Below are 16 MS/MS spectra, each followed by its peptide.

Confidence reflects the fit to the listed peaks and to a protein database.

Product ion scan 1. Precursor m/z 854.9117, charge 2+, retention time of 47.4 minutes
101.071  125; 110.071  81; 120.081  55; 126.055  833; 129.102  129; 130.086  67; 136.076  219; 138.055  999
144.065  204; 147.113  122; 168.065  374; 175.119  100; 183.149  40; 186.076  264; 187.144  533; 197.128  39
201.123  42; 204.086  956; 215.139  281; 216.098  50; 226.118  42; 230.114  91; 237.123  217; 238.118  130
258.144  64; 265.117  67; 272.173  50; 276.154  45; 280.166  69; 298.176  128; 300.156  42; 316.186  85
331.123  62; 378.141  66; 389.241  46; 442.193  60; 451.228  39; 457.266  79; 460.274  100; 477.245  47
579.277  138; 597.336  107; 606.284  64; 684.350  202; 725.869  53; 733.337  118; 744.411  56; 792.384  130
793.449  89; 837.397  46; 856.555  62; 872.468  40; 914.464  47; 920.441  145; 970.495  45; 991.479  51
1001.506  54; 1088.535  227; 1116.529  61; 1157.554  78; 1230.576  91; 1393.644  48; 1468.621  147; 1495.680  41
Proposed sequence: TLTYNDEQFHALEK [secure, 99%]
Elemental formula: C76H113N19O26 | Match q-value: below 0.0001
Peak annotations: 101.071: Imm-Q, 110.071: Imm-H, 120.081: Imm-F, 129.102: y_1-H2O, 130.086: y_1-NH3, 136.076: Imm-Y, 147.113: y_1, 187.144: a_2, 197.128: b_2-H2O, 215.139: b_2, 258.144: y_2-H2O, 276.154: y_2, 298.176: b_3-H2O, 316.186: b_3, 389.241: y_3, 451.228: internal-HALE, 460.274: y_4, 597.336: y_5, 744.411: y_6, 872.468: y_7, 1001.506: y_8, 1116.529: y_9, 1230.576: y_10, 1393.644: y_11

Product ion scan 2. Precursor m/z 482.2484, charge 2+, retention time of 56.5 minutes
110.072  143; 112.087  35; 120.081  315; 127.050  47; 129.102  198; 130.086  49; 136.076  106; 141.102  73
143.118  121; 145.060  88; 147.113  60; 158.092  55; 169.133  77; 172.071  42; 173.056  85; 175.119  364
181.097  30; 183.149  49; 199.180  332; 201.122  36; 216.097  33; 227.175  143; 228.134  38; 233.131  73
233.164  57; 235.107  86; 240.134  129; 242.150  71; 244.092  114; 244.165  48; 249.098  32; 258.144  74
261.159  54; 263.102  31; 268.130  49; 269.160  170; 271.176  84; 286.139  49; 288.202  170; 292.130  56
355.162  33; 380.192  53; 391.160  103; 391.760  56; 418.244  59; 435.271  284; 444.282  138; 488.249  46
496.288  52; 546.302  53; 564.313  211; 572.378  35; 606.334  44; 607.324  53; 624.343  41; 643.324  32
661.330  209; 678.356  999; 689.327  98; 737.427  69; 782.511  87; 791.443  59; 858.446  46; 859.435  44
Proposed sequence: DGINEFLR [secure, 99%]
Elemental formula: C42H66N12O14 | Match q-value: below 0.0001
Peak annotations: 112.087: Imm-R-NH3, 120.081: Imm-F, 145.060: a_2, 158.092: y_1-NH3, 173.056: b_2, 175.119: y_1, 216.097: internal-NE-CO, 228.134: internal-IN, 233.164: internal-FL-CO, 244.092: internal-NE, 258.144: a_3, 261.159: internal-FL, 268.130: b_3-H2O, 271.176: y_2-NH3, 286.139: b_3, 288.202: y_2, 391.160: internal-NEF, 418.244: y_3-NH3, 435.271: y_3, 546.302: y_4-H2O, 564.313: y_4, 661.330: y_5-NH3, 678.356: y_5, 791.443: y_6

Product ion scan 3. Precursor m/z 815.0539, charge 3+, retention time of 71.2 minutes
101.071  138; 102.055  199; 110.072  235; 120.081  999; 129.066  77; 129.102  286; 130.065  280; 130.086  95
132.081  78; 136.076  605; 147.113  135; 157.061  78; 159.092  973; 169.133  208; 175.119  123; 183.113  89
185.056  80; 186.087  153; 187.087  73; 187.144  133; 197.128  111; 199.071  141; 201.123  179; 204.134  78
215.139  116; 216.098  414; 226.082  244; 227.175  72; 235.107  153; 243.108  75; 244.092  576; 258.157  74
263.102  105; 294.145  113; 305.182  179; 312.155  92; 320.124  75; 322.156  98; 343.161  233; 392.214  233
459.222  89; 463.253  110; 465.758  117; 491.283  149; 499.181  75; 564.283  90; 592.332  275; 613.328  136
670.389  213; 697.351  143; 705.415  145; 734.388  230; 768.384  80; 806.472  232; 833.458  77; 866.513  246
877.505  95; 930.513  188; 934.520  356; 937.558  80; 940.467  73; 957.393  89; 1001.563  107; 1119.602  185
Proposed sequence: NEVTLEFHQNDDAPVGLLEM[+15.9949]R [probable, 90%]
Elemental formula: C104H163N29O37S | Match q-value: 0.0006
Peak annotations: 101.071: Imm-Q, 102.055: Imm-E, 110.072: Imm-H, 120.081: Imm-F, 175.119: y_1, 216.098: a_2, 226.082: b_2-H2O, 244.092: b_2, 258.157: y_2-CH4SO, 322.156: y_2, 343.161: b_3, 465.758: y_8^2, 564.283: y_4, 670.389: y_6-CH4SO, 734.388: y_6, 833.458: y_7, 866.513: y_8-CH4SO, 930.513: y_8

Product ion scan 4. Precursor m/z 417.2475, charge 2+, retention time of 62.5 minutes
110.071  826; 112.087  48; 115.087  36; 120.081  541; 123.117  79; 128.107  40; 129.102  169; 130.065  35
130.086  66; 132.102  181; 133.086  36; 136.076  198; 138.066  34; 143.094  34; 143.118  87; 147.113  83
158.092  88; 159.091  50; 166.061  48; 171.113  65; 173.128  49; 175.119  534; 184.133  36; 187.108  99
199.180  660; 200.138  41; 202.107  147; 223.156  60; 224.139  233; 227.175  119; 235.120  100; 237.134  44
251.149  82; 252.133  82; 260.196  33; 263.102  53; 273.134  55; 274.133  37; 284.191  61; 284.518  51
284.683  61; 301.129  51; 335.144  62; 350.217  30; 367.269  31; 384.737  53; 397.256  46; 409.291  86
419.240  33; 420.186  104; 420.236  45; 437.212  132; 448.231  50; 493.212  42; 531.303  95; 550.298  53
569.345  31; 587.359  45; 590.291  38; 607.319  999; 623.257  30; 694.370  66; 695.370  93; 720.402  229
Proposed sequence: LLGIFDR [secure, 99%]
Elemental formula: C39H64N10O10 | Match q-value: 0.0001
Peak annotations: 112.087: Imm-R-NH3, 120.081: Imm-F, 143.118: internal-LG-CO, 158.092: y_1-NH3, 171.113: internal-LG, 175.119: y_1, 199.180: a_2, 227.175: b_2, 263.102: internal-FD, 420.186: y_3-NH3, 437.212: y_3, 550.298: y_4, 590.291: y_5-NH3, 607.319: y_5, 720.402: y_6

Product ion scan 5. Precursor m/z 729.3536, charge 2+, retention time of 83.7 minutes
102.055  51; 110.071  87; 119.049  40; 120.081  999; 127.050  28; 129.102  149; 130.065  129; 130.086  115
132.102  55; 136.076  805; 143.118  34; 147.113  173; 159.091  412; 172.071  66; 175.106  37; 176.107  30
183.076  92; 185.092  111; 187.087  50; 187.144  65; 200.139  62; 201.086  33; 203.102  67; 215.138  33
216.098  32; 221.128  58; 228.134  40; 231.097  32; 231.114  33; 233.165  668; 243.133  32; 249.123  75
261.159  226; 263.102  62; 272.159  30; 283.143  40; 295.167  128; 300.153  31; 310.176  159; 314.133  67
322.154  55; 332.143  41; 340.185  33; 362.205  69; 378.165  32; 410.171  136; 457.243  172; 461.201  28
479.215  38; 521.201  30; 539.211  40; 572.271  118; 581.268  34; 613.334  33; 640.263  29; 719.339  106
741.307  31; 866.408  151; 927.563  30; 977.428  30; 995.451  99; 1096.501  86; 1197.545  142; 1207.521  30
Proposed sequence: LFTTEFFDFYK [secure, 99%]
Elemental formula: C74H96N12O19 | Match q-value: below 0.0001
Peak annotations: 102.055: Imm-E, 120.081: Imm-F, 129.102: y_1-H2O, 130.086: y_1-NH3, 136.076: Imm-Y, 147.113: y_1, 175.106: internal-TT-CO, 185.092: internal-TT-H2O, 203.102: internal-TT, 221.128: internal-FT-CO, 231.097: internal-TE, 231.114: internal-FT-H2O, 233.165: a_2, 249.123: internal-FT, 261.159: b_2, 263.102: internal-FD, 310.176: y_2, 314.133: internal-TTE-H2O, 332.143: internal-TTE, 362.205: b_3, 378.165: internal-TEF, 410.171: internal-FFD, 457.243: y_3, 479.215: internal-FTTE, 539.211: internal-EFFD, 572.271: y_4, 719.339: y_5, 866.408: y_6, 995.451: y_7, 1096.501: y_8, 1197.545: y_9

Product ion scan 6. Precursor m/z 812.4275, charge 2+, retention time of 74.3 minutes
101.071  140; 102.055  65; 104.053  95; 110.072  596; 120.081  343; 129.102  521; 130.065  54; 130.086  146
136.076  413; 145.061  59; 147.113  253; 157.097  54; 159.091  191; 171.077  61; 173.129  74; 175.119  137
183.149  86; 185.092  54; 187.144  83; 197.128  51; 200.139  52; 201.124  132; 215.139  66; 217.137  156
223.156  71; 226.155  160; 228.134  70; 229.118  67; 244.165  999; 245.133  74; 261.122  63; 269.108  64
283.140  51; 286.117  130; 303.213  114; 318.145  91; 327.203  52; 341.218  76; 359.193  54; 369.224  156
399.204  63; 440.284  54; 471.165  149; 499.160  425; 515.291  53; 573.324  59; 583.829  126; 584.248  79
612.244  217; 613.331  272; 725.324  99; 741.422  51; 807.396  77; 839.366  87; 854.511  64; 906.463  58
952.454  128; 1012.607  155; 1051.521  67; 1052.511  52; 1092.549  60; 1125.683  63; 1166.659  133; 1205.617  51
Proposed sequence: DDMHILNLVLTDPK [secure, 99%]
Elemental formula: C71H118N18O23S | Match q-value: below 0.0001
Peak annotations: 104.053: Imm-M, 110.072: Imm-H, 129.102: y_1-H2O, 130.086: y_1-NH3, 147.113: y_1, 226.155: y_2-H2O, 244.165: y_2, 327.203: internal-NLV, 341.218: internal-ILN, 359.193: y_3, 440.284: internal-LNLV, 471.165: a_4, 499.160: b_4, 573.324: y_5, 584.248: a_5, 612.244: b_5, 725.324: b_6, 839.366: b_7, 952.454: b_8, 1012.607: y_9, 1051.521: b_9, 1125.683: y_10

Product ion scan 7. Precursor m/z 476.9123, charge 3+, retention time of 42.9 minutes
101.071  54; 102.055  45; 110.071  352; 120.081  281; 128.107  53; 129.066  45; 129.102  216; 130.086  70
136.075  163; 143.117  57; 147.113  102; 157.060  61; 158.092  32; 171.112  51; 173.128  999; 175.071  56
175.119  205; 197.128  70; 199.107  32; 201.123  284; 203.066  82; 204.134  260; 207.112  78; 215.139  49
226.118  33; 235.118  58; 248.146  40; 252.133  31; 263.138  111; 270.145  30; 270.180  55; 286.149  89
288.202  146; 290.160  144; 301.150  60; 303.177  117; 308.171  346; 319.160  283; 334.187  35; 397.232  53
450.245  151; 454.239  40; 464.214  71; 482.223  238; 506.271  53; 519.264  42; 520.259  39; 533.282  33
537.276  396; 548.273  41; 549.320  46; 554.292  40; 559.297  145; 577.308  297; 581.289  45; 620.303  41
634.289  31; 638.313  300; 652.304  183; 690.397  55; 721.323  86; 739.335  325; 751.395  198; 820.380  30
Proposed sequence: GLHPTAISDSFQR [secure, 99%]
Elemental formula: C62H97N19O20 | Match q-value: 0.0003
Peak annotations: 101.071: Imm-Q, 110.071: Imm-H, 120.081: Imm-F, 143.117: a_2, 158.092: y_1-NH3, 171.112: b_2, 173.128: internal-IS-CO, 175.071: internal-SD-CO, 175.119: y_1, 199.107: internal-PT, 201.123: internal-IS, 203.066: internal-SD, 235.118: internal-HP, 252.133: internal-PTA-H2O, 270.145: internal-PTA, 286.149: y_2-NH3, 290.160: b_3-H2O, 303.177: y_2, 308.171: b_3, 450.245: y_3, 506.271: b_5, 519.264: y_4-H2O, 537.276: y_4, 559.297: b_6-H2O, 577.308: b_6, 634.289: y_5-H2O, 652.304: y_5, 690.397: b_7, 721.323: y_6-H2O, 739.335: y_6

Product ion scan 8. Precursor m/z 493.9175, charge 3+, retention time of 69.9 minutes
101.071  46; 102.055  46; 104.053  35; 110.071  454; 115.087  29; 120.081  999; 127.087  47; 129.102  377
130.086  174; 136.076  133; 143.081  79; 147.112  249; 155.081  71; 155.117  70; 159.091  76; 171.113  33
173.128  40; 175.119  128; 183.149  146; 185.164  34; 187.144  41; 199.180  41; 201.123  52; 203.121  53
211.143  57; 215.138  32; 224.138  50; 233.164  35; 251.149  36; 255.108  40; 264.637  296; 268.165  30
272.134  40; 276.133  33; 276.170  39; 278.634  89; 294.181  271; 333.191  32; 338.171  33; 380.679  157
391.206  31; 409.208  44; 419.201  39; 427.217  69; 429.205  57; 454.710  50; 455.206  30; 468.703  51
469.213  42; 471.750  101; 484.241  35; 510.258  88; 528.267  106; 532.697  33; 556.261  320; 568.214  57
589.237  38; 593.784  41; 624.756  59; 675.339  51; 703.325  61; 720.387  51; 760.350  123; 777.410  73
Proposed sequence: DRFHFGPITDFK [secure, 99%]
Elemental formula: C70H98N18O18 | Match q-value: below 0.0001
Peak annotations: 110.071: Imm-H, 120.081: Imm-F, 127.087: internal-GP-CO, 129.102: y_1-H2O, 130.086: y_1-NH3, 147.112: y_1, 155.081: internal-GP, 183.149: internal-PI-CO, 187.144: internal-IT-CO, 211.143: internal-PI, 215.138: internal-IT, 255.108: b_2-NH3, 268.165: internal-GPI, 272.134: b_2, 276.170: y_2-H2O, 278.634: b_4^2, 294.181: y_2, 380.679: b_6^2, 391.206: a_3, 409.208: y_3, 419.201: b_3, 427.217: internal-PITD, 429.205: b_7^2, 510.258: y_4, 528.267: a_4, 556.261: b_4, 593.784: b_10^2, 703.325: b_5, 720.387: y_6, 760.350: b_6, 777.410: y_7

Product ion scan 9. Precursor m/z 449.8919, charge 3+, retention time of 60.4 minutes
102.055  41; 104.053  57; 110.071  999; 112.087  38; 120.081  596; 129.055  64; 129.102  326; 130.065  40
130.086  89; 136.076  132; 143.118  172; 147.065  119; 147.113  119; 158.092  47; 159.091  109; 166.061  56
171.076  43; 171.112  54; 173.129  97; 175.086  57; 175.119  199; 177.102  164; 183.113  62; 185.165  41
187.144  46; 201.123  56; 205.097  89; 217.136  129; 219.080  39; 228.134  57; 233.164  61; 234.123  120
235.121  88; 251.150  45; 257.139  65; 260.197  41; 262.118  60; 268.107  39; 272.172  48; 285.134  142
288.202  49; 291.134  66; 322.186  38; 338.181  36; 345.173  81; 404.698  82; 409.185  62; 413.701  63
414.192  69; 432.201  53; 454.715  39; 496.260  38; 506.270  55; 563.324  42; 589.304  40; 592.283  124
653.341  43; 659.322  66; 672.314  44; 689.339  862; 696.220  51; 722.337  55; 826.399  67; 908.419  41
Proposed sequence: INFFHPGATMGR [probable, 90%]
Elemental formula: C61H90N18O15S | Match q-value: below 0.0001
Peak annotations: 104.053: Imm-M, 110.071: Imm-H, 112.087: Imm-R-NH3, 120.081: Imm-F, 158.092: y_1-NH3, 175.119: y_1, 228.134: b_2, 234.123: internal-NF-CO, 235.121: internal-HP, 257.139: internal-FH-CO, 262.118: internal-NF, 285.134: internal-FH, 345.173: y_7^2, 404.698: y_8-H2O^2, 409.185: internal-NFF, 413.701: y_8^2, 432.201: internal-FFH, 592.283: y_6, 659.322: b_5, 672.314: y_7-NH3, 689.339: y_7, 826.399: y_8

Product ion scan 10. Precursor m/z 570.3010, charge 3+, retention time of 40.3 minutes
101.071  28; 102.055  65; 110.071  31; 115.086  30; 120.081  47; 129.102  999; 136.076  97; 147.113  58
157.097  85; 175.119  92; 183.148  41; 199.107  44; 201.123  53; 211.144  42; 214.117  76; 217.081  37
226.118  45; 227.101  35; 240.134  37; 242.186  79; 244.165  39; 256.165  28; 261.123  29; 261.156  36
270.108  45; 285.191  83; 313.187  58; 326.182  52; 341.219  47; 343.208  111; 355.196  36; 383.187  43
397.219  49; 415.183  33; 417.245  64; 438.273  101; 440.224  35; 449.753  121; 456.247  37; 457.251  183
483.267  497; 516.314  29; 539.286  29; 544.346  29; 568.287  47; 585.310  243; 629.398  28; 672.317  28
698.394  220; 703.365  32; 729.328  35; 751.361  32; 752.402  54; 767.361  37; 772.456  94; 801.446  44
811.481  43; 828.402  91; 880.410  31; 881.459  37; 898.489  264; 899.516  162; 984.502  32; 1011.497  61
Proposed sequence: KEPEPTSEILQNPAR [secure, 99%]
Elemental formula: C73H121N21O26 | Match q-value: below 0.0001
Peak annotations: 101.071: Imm-Q, 102.055: Imm-E, 175.119: y_1, 240.134: b_2-H2O, 326.182: y_3-NH3, 343.208: y_3, 355.196: b_3, 415.183: internal-EPTS, 440.224: y_4-NH3, 457.251: y_4, 568.287: y_5-NH3, 585.310: y_5, 698.394: y_6, 751.361: b_7-H2O, 811.481: y_7, 880.410: b_8-H2O, 1011.497: b_9

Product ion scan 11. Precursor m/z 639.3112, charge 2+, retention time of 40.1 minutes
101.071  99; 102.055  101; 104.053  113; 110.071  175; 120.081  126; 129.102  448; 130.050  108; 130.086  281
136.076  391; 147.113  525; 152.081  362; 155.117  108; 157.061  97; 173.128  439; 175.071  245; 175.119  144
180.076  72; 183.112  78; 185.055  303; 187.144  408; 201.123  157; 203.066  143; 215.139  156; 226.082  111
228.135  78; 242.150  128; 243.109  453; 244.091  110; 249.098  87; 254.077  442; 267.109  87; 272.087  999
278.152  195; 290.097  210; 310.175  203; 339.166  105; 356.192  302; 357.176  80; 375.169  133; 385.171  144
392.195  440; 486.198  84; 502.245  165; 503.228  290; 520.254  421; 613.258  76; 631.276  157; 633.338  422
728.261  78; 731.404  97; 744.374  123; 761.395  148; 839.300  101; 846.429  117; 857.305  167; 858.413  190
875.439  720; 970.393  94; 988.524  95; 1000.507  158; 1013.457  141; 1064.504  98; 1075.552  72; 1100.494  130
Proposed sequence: DSSINQIQNMK [secure, 99%]
Elemental formula: C51H88N16O20S | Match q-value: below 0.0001
Peak annotations: 101.071: Imm-Q, 104.053: Imm-M, 129.102: y_1-H2O, 130.086: y_1-NH3, 147.113: y_1, 173.128: internal-SI-CO, 175.071: a_2, 183.112: internal-SI-H2O, 185.055: b_2-H2O, 201.123: internal-SI, 203.066: b_2, 228.135: internal-IN, 242.150: internal-QI, 243.109: internal-NQ, 272.087: b_3-H2O, 278.152: y_2, 290.097: b_3, 356.192: internal-INQ, 375.169: y_3-NH3, 385.171: b_4-H2O, 392.195: y_3, 502.245: y_4-H2O, 503.228: y_4-NH3, 520.254: y_4, 633.338: y_5, 744.374: y_6-NH3, 761.395: y_6, 858.413: y_7-NH3, 875.439: y_7, 988.524: y_8, 1075.552: y_9

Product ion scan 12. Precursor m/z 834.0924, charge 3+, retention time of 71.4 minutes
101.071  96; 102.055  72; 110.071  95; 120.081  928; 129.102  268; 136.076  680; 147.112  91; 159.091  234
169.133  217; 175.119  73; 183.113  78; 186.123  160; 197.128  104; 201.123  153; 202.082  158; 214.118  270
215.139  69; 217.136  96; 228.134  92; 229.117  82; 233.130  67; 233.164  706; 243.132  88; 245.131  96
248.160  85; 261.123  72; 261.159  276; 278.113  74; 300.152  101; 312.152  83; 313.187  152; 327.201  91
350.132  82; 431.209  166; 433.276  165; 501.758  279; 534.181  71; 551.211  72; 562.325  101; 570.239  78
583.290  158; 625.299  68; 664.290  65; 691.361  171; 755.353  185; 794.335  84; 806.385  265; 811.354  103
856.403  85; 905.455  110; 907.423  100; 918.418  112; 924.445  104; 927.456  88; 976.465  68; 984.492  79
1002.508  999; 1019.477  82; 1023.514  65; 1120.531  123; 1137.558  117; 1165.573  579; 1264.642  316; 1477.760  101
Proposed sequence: LFSNYGEIVNVVYPVDEEGKTK [secure, 99%]
Elemental formula: C114H174N26O37 | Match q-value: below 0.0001
Peak annotations: 102.055: Imm-E, 120.081: Imm-F, 129.102: y_1-H2O, 136.076: Imm-Y, 147.112: y_1, 169.133: internal-PV-CO, 186.123: internal-GK, 197.128: internal-PV, 202.082: internal-SN, 214.118: internal-VN, 215.139: internal-EI-CO, 233.130: internal-YP-CO, 233.164: a_2, 243.132: internal-EI, 248.160: y_2, 261.123: internal-YP, 261.159: b_2, 278.113: internal-NY, 300.152: internal-GEI, 312.152: internal-PVD, 313.187: internal-VNV, 327.201: internal-IVN, 350.132: internal-YGE, 433.276: y_4, 501.758: y_9^2, 570.239: internal-PVDEE, 583.290: y_10^2, 625.299: b_5, 691.361: y_6, 794.335: b_7-NH3, 806.385: y_7, 811.354: b_7, 905.455: y_8, 907.423: b_8-NH3, 924.445: b_8, 984.492: y_9-H2O, 1002.508: y_9, 1023.514: b_9, 1120.531: b_10-NH3, 1137.558: b_10, 1165.573: y_10, 1264.642: y_11, 1477.760: y_13

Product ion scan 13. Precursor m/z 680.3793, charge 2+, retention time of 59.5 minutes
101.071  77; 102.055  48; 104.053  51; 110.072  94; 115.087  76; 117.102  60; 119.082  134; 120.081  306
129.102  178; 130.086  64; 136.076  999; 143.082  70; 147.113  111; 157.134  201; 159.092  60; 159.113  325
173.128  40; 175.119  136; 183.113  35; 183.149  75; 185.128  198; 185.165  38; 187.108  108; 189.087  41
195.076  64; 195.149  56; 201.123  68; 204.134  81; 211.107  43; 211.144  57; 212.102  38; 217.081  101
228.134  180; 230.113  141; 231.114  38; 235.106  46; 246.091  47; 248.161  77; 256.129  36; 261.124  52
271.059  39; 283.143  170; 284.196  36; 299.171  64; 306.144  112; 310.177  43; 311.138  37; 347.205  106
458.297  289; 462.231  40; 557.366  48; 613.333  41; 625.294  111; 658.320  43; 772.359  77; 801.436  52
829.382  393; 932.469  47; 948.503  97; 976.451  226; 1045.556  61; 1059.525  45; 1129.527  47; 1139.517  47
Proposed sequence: AIVQFEDVPITK [secure, 99%]
Elemental formula: C63H102N14O19 | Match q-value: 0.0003
Peak annotations: 101.071: Imm-Q, 102.055: Imm-E, 120.081: Imm-F, 129.102: y_1-H2O, 130.086: y_1-NH3, 147.113: y_1, 157.134: a_2, 185.128: b_2, 248.161: y_2, 284.196: b_3, 458.297: y_4, 557.366: y_5, 801.436: y_7, 948.503: y_8

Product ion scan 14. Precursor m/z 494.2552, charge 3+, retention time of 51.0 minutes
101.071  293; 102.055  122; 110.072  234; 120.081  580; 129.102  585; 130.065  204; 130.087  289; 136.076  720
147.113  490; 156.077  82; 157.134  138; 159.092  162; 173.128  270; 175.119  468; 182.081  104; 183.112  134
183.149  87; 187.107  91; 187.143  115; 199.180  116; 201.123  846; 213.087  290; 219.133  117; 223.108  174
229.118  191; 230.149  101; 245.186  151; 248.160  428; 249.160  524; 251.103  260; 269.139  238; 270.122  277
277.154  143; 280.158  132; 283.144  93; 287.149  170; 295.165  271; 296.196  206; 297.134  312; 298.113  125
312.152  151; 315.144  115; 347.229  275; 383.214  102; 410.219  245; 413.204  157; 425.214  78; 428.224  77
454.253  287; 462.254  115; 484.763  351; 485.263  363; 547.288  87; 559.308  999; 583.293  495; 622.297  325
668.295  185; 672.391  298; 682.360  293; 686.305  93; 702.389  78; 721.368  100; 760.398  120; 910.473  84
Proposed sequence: QGGSLQDLVEAAHR [secure, 99%]
Elemental formula: C61H101N21O22 | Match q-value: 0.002
Peak annotations: 101.071: a_1, 102.055: Imm-E, 110.072: Imm-H, 175.119: y_1, 283.144: y_5-H2O^2, 383.214: y_3, 425.214: b_5-H2O, 454.253: y_4, 583.293: y_5, 668.295: b_7-H2O, 682.360: y_6, 686.305: b_7, 910.473: y_8

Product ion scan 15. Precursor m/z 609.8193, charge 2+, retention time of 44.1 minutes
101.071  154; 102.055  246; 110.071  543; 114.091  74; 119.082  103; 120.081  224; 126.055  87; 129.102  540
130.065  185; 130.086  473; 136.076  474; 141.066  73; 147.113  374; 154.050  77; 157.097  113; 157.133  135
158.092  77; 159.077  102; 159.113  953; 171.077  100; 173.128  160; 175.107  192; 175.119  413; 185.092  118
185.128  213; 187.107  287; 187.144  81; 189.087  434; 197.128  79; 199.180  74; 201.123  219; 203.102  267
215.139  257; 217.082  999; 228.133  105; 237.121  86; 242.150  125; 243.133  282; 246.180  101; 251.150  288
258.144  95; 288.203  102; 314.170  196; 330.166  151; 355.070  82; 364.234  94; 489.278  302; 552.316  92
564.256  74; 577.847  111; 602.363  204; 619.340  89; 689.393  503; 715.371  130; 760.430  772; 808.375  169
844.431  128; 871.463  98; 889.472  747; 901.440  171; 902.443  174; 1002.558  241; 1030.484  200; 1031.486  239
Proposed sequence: SEIEASLSQVR [secure, 99%]
Elemental formula: C50H87N15O20 | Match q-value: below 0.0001
Peak annotations: 101.071: Imm-Q, 102.055: Imm-E, 158.092: y_1-NH3, 175.119: y_1, 189.087: a_2, 217.082: b_2, 314.170: internal-IEA, 330.166: b_3, 489.278: y_4, 602.363: y_5, 689.393: y_6, 760.430: y_7, 871.463: y_8-H2O, 889.472: y_8, 1002.558: y_9

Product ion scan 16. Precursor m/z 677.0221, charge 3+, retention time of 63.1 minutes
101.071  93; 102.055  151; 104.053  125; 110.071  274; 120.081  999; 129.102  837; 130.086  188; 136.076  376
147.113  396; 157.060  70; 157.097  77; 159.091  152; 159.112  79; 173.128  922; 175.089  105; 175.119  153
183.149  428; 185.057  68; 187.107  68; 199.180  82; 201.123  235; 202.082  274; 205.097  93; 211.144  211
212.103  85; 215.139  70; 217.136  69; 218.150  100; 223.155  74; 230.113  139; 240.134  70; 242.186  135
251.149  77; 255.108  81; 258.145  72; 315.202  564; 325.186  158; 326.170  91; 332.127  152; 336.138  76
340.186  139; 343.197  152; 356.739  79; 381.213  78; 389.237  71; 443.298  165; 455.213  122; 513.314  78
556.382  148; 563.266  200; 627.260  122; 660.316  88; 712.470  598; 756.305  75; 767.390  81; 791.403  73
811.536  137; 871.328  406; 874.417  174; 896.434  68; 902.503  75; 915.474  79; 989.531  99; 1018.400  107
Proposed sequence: SIPLEDGDEDFVGVIKPAK [probable, 90%]
Elemental formula: C91H145N21O31 | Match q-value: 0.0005
Peak annotations: 102.055: Imm-E, 120.081: Imm-F, 129.102: y_1-H2O, 130.086: y_1-NH3, 147.113: y_1, 173.128: a_2, 201.123: b_2, 218.150: y_2, 315.202: y_3, 340.186: internal-PLE, 356.739: y_7^2, 443.298: y_4, 455.213: internal-PLED, 556.382: y_5, 627.260: internal-PLEDGD, 712.470: y_7, 811.536: y_8

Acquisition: Taxonomy: Drosophila melanogaster. Proteins were cut into peptides with trypsin. Instrument: Q Exactive; fragmentation: HCD.